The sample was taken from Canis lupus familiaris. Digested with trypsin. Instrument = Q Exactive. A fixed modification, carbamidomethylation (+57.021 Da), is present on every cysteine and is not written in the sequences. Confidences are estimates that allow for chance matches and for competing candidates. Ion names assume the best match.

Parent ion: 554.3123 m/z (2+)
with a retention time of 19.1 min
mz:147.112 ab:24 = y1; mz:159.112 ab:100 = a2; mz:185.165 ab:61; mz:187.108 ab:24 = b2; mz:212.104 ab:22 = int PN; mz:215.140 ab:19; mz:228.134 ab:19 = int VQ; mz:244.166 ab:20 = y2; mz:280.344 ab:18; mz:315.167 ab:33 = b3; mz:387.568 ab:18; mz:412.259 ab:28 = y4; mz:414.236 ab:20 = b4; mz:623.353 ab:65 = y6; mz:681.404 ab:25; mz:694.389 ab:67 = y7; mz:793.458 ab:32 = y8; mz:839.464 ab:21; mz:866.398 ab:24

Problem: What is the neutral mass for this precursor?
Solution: 1106.610 Da. Working: subtract the proton mass 1.00728 from the m/z, then multiply by 2.

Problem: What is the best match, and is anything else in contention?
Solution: SVQVAPNPAPK
How sure: 99%

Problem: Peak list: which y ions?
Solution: y1, y2, y4, y6, y7 and y8.